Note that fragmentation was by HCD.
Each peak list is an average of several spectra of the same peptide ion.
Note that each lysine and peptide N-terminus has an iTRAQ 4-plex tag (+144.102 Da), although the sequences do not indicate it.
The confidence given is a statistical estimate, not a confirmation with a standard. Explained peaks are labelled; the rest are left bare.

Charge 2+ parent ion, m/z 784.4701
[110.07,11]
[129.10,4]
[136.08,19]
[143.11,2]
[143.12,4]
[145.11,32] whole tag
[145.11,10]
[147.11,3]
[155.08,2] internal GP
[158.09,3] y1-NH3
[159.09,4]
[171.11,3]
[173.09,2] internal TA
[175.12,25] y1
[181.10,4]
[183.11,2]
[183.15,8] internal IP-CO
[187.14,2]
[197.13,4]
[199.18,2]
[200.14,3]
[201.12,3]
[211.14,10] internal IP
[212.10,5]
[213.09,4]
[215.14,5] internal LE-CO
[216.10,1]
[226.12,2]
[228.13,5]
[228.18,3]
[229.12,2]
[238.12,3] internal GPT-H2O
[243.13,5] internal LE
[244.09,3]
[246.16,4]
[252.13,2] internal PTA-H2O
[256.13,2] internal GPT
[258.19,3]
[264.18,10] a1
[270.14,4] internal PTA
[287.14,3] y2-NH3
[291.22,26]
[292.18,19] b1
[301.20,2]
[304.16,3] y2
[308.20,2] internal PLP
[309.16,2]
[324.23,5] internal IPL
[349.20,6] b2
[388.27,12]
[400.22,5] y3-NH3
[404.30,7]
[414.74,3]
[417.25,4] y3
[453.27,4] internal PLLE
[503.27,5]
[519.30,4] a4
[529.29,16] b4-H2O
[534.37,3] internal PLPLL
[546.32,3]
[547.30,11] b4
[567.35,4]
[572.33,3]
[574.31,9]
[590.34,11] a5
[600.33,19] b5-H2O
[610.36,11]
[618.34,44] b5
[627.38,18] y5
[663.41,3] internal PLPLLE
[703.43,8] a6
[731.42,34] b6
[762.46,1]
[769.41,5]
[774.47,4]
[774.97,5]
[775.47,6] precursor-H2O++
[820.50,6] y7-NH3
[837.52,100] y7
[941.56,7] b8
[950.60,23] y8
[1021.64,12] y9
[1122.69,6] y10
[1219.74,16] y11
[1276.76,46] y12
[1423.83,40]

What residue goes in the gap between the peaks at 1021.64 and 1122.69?
They sit 101.05 apart, and that matches threonine (T) (residue mass 101.05).

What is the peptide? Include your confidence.
1. FGPTAIPLPLLER: 0.99

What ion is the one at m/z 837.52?
The m/z 837.52 peak is y7, meaning the last 7 residues (PLPLLER), charge 1+.